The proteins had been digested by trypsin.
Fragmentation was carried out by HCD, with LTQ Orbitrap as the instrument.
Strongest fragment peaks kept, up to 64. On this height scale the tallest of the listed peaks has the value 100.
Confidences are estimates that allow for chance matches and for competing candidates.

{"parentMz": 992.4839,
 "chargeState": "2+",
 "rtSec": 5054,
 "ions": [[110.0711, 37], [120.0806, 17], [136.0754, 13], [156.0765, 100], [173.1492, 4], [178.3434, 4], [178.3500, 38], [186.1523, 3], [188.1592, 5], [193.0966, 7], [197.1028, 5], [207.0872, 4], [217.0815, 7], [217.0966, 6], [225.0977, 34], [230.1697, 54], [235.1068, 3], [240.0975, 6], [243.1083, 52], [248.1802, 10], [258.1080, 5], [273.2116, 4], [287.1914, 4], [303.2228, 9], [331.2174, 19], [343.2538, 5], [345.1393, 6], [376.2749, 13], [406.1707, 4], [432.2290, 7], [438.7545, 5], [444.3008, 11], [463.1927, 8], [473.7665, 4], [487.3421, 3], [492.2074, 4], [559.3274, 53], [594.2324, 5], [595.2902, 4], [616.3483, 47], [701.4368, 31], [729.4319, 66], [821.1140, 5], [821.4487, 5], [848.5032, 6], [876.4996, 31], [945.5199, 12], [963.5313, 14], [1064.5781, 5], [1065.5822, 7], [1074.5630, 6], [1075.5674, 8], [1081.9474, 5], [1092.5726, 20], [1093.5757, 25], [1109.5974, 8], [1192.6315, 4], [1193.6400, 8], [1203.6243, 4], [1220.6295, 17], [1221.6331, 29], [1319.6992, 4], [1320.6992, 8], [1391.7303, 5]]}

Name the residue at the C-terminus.
H = histidine.

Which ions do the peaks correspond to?
110.07 imm(H); 120.08 imm(F); 136.08 imm(Y); 156.08 y1; 217.08 internal SE; 217.10 internal FS-H2O; 225.10 y2-H2O; 230.17 cleaved tag; 235.11 internal FS; 240.10 internal EQ-H2O; 243.11 y2; 258.11 internal EQ; 303.22 a1; 331.22 b1; 345.14 internal SEQ; 406.17 y3; 444.30 b2; 463.19 y4; 492.21 internal FSEQ; 559.33 b3; 594.23 y5; 616.35 b4; 701.44 a5; 729.43 b5; 848.50 a6; 876.50 b6; 945.52 b7-H2O; 963.53 b7; 1064.58 a8; 1065.58 a8 isotope; 1074.56 b8-H2O; 1092.57 b8; 1093.58 b8 isotope; 1192.63 a9; 1220.63 b9; 1319.70 b10

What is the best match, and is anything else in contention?
[+229.1629]-TLDGIFSEQVAMGYSH - 0.99

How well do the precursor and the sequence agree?
The deviation from the calculated m/z of 992.4878 is -3.9 ppm.

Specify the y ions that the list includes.
y1, y2, y3, y4 and y5.

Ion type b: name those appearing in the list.
b1, b2, b3, b4, b5, b6, b7, b8, b9 and b10.

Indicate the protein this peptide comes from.
Protein RCC2 (RCC2, Q9P258, Homo sapiens), residues 480 to 495 (not unique: other genes encoding it, 1).